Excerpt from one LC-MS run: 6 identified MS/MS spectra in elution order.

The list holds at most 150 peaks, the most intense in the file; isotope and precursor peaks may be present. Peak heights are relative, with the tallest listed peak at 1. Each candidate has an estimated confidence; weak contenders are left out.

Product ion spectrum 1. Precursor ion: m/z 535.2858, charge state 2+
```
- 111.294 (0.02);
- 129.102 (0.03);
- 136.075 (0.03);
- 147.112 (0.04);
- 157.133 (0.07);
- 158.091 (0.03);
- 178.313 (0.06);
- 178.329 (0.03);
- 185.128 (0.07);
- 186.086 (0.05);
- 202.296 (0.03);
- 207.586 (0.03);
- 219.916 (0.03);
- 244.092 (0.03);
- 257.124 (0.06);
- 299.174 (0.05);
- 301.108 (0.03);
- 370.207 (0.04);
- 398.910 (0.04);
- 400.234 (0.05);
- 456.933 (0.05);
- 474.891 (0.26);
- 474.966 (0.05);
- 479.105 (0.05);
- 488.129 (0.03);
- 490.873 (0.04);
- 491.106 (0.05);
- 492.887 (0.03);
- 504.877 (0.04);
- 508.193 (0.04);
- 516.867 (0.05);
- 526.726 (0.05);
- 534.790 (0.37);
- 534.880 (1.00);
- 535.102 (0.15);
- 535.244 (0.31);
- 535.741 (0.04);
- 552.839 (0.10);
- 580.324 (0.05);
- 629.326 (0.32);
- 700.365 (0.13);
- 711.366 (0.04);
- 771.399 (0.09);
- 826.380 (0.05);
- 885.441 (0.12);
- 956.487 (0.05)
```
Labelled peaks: 147.112 = y1, 629.326 = y5, 700.365 = y6, 771.399 = y7, 885.441 = y8, 956.487 = y9, 185.128 = b2, 299.174 = b3, 370.207 = b4, 129.102 = y1-H2O, 157.133 = a2, 257.124 = ANA internal
Suggested sequence: LANAAPQEQK 99%
Modifications: none
Precursor error: +0.6 ppm
Explained intensity: 25%
Bonds covered: 6 of 9
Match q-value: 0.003

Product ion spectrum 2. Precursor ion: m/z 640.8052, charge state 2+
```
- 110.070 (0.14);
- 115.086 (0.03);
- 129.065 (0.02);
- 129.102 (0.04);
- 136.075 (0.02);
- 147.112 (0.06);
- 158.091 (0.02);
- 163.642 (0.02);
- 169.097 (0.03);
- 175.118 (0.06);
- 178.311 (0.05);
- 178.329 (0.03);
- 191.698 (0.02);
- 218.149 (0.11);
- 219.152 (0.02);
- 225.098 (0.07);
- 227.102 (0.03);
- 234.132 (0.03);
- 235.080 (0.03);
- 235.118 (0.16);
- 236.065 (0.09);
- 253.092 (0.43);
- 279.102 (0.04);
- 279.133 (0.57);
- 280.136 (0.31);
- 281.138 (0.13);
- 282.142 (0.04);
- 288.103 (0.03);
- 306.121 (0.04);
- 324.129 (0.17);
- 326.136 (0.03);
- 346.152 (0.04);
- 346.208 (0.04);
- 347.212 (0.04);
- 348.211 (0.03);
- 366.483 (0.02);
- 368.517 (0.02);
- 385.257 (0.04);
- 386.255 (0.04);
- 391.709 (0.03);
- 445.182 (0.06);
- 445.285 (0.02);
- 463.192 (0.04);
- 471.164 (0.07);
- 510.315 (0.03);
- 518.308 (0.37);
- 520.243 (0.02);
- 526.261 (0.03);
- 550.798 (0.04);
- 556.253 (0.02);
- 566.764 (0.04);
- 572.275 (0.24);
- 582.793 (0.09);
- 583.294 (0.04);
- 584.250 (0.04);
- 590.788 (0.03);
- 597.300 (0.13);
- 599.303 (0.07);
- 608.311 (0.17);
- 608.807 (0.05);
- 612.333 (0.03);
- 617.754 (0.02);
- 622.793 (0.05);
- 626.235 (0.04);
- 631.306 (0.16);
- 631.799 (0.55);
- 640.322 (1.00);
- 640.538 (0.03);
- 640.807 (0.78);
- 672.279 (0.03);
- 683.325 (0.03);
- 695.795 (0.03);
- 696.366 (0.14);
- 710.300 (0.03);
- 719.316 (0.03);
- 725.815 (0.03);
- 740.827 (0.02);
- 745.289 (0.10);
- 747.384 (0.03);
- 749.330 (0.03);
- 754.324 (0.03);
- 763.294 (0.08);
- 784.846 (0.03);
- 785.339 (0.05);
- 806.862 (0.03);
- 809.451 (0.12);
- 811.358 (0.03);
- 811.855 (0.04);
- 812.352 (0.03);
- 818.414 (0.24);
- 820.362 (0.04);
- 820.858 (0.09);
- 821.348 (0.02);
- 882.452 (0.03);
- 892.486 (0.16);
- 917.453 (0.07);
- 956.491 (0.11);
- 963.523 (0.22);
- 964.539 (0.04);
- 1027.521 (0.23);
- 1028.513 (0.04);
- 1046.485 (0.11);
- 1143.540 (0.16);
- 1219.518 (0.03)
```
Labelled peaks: 175.118 = y1, 526.261 = y4, 597.300 = y5, 696.366 = y6, 809.451 = y7, 956.491 = y8, 1027.521 = y9, 582.793 = y10(2+), 253.092 = b2, 324.129 = b3, 471.164 = b4, 584.250 = b5, 683.325 = b6, 158.091 = y1-NH3, 892.486 = y8-CH4SO, 963.523 = y9-CH4SO, 550.798 = y10-CH4SO(2+), 235.080 = b2-H2O, 306.121 = b3-H2O, 225.098 = a2, 556.253 = a5, 608.311 = precursor-CH4SO(2+), 631.306 = precursor-H2O(2+), 631.799 = precursor-NH3(2+), 110.070 = imm(H), 136.075 = imm(Y), 583.294 = y10(2+) isotope, 608.807 = precursor-CH4SO(2+) isotope
Suggested sequence: DHAM(+15.99)LVATYSR selected as M+1 90%
Modifications: oxidation on M4
Explained intensity: 34%
Bonds covered: 8 of 10
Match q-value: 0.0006

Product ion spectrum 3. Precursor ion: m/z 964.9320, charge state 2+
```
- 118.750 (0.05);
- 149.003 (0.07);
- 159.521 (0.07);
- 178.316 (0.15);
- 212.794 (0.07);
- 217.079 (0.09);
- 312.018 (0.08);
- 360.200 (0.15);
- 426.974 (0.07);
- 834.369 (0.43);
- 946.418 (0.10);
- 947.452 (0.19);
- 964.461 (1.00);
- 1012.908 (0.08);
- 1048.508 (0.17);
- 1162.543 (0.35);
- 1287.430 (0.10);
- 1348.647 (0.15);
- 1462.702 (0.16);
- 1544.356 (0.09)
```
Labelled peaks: 360.200 = y3, 834.369 = y9, 947.452 = y10, 1048.508 = y11, 1162.543 = y12, 1348.647 = y14, 1462.702 = y15, 217.079 = b2
Suggested sequence: SESYNSVNTIGSSGAN(+0.98)GQR 85% or another sequence or form 15%
Modifications: deamidation on N16
Precursor error: -0.7 ppm
Explained intensity: 46%
Bonds covered: 8 of 18
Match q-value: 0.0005

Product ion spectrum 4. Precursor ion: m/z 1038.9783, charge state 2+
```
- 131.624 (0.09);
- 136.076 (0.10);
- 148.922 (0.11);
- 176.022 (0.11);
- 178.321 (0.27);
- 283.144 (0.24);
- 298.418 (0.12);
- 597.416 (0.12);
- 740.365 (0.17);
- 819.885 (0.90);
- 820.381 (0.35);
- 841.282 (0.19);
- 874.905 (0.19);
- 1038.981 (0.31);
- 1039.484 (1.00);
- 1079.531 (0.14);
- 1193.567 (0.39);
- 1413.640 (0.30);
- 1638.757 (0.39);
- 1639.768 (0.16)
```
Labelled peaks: 740.365 = y7, 1079.531 = y11, 1193.567 = y13, 1413.640 = y15, 1638.757 = y17, 819.885 = y17(2+), 874.905 = y18-H2O(2+), 283.144 = a2, 1038.981 = precursor(2+), 136.076 = imm(Y), 820.381 = y17(2+) isotope, 1639.768 = y17 isotope
Suggested sequence: FYQPQGYGGPQGGPPQGGER 90%
Modifications: none
Precursor error: -1.4 ppm
Explained intensity: 65%
Bonds covered: 5 of 19
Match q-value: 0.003

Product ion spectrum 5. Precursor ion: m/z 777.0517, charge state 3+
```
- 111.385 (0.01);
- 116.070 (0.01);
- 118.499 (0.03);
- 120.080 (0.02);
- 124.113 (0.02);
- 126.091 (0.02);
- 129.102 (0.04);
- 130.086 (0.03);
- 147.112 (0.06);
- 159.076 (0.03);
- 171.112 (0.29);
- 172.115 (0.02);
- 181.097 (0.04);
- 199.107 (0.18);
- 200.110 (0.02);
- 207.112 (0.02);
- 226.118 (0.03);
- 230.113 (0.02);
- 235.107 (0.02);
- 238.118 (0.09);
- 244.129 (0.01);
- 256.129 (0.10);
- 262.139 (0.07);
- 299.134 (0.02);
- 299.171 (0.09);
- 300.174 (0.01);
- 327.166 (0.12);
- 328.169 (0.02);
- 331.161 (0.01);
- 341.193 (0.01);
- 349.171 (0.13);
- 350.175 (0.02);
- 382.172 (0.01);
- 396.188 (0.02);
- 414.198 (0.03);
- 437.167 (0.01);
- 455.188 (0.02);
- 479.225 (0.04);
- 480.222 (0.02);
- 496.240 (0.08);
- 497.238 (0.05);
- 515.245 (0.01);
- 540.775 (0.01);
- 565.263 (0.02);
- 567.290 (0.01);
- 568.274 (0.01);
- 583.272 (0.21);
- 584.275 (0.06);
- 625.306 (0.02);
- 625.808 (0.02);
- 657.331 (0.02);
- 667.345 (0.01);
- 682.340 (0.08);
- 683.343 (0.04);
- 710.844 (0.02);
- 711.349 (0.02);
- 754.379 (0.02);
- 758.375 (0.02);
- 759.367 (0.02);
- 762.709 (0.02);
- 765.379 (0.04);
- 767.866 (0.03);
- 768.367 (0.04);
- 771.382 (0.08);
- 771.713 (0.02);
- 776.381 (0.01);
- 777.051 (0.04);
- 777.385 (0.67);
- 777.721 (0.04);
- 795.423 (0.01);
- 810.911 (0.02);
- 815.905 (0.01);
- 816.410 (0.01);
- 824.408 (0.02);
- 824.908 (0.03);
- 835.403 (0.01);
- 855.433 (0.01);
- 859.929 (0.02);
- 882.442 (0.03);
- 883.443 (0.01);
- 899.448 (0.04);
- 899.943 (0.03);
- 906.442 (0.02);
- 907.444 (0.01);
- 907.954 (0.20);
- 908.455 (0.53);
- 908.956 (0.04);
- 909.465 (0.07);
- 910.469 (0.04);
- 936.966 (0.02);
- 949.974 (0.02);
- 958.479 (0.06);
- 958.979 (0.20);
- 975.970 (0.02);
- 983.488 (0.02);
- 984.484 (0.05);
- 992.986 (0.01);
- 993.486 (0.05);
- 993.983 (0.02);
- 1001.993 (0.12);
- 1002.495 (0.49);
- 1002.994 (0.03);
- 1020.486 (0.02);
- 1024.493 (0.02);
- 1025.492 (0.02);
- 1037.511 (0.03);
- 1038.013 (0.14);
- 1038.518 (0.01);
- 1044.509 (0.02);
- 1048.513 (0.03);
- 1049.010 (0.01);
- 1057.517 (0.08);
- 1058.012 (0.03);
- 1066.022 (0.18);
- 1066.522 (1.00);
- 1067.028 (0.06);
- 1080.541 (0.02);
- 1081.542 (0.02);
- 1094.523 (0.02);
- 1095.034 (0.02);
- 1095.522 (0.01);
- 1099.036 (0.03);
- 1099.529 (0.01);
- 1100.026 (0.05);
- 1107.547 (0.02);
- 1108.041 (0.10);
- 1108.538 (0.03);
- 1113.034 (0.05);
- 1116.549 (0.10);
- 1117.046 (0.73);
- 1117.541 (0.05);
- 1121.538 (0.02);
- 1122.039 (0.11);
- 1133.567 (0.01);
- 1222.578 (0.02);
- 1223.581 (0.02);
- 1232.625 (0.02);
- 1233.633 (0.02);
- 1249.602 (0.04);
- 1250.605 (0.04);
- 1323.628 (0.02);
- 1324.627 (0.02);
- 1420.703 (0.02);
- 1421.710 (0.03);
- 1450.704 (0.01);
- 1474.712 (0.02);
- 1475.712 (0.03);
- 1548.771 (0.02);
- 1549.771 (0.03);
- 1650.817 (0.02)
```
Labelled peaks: 147.112 = y1, 262.139 = y2, 349.171 = y3, 496.240 = y4, 583.272 = y5, 682.340 = y6, 795.423 = y7, 1024.493 = y9, 1249.602 = y11, 625.306 = y11(2+), 1474.712 = y13, 815.905 = y14(2+), 907.954 = y16(2+), 958.479 = y17(2+), 1001.993 = y18(2+), 1037.511 = y19(2+), 1066.022 = y20(2+), 1116.549 = y21(2+), 199.107 = b2, 256.129 = b3, 327.166 = b4, 414.198 = b5, 515.245 = b6, 855.433 = b9, 1080.541 = b11, 540.775 = b11(2+), 710.844 = b14(2+), 767.866 = b15(2+), 824.408 = b16(2+), 129.102 = y1-H2O, 130.086 = y1-NH3, 244.129 = y2-H2O, 331.161 = y3-H2O, 565.263 = y5-H2O, 899.448 = y16-NH3(2+), 992.986 = y18-H2O(2+), 993.486 = y18-NH3(2+), 1057.517 = y20-NH3(2+), 1107.547 = y21-H2O(2+), 1108.041 = y21-NH3(2+), 181.097 = b2-H2O, 238.118 = b3-H2O, 396.188 = b5-H2O, 908.455 = b18-H2O(2+), 171.112 = a2, 299.171 = a4, 771.382 = precursor-NH3(3+), 777.051 = precursor(3+), 159.076 = TG internal, 207.112 = SF-CO internal, 226.118 = PQ internal, 230.113 = TGA internal, 235.107 = SF internal, 341.193 = PSR internal, 437.167 = SFSD internal, 455.188 = PQDN internal, 568.274 = PQDNI internal, 667.345 = PQDNIV internal, 120.080 = imm(F), 172.115 = a2 isotope, 200.110 = b2 isotope, 300.174 = a4 isotope, 328.169 = b4 isotope, 350.175 = y3 isotope, 497.238 = y4 isotope, 584.275 = y5 isotope, 625.808 = y11(2+) isotope, 683.343 = y6 isotope, 711.349 = b14(2+) isotope, 768.367 = b15(2+) isotope, 771.713 = precursor-NH3(3+) isotope, 816.410 = y14(2+) isotope, 824.908 = b16(2+) isotope, 899.943 = y16-NH3(2+) isotope, 908.956 = b18-H2O(2+) isotope, 909.465 = b18-H2O(2+) 2nd isotope, 993.983 = y18-NH3(2+) isotope, 1025.492 = y9 isotope, 1058.012 = y20-NH3(2+) isotope, 1081.542 = b11 isotope, 1108.538 = y21-NH3(2+) isotope, 1250.605 = y11 isotope, 1475.712 = y13 isotope
Suggested sequence: PTGASTPSRPQPQDNIVSFSDK 99%
Modifications: none
Precursor error: -0.6 ppm
Explained intensity: 49%
Bonds covered: 18 of 21
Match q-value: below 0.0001

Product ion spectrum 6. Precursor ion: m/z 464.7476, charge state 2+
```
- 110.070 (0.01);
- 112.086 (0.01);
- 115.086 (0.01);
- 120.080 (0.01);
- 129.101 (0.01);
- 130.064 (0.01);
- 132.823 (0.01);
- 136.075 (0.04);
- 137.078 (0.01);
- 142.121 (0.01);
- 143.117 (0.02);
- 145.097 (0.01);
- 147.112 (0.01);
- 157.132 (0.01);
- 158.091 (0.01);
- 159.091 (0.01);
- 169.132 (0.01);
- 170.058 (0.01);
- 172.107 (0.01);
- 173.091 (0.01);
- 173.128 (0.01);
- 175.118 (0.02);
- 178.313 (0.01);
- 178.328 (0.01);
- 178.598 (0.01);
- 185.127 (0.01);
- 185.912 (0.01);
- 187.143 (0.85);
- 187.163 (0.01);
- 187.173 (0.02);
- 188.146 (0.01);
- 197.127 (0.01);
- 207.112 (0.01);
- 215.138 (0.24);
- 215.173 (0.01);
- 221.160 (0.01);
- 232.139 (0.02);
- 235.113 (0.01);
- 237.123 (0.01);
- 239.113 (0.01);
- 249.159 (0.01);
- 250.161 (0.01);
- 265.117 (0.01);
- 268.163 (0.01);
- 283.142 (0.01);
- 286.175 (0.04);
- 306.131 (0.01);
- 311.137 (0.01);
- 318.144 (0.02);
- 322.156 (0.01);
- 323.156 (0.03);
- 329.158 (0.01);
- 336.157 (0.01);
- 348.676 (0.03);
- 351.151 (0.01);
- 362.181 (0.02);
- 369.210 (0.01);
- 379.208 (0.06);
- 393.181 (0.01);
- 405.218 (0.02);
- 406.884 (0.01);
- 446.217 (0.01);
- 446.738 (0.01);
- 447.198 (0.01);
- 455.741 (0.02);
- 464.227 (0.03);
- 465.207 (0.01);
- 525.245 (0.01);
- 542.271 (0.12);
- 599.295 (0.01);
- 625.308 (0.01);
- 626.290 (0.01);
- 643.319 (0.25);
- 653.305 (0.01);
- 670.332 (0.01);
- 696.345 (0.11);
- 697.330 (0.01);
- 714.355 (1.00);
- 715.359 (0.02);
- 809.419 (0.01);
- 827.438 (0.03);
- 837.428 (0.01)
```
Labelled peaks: 175.118 = y1, 232.139 = y2, 379.208 = y3, 542.271 = y4, 643.319 = y5, 714.355 = y6, 827.438 = y7, 215.138 = b2, 286.175 = b3, 158.091 = y1-NH3, 362.181 = y3-NH3, 525.245 = y4-NH3, 625.308 = y5-H2O, 626.290 = y5-NH3, 696.345 = y6-H2O, 697.330 = y6-NH3, 348.676 = y6-H2O(2+), 809.419 = y7-H2O, 405.218 = y7-H2O(2+), 197.127 = b2-H2O, 268.163 = b3-H2O, 369.210 = b4-H2O, 187.143 = a2, 455.741 = precursor-H2O(2+), 145.097 = AT-CO internal, 157.132 = LA-CO internal, 173.091 = AT internal, 185.127 = LA internal, 237.123 = TY-CO internal, 265.117 = TY internal, 283.142 = YF-CO internal, 311.137 = YF internal, 318.144 = ATY-H2O internal, 336.157 = ATY internal, 112.086 = imm(R-NH3), 120.080 = imm(F), 136.075 = imm(Y), 137.078 = imm(Y) isotope, 188.146 = a2 isotope, 715.359 = y6 isotope
Suggested sequence: TLATYFGR 99%
Modifications: none
Precursor error: -0.8 ppm
Explained intensity: 90%
Bonds covered: 7 of 7
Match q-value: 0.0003

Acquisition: The study covers Yarrowia lipolytica and Rhodotorula toruloides. Cleavage enzyme: trypsin. Ions fragmented via HCD.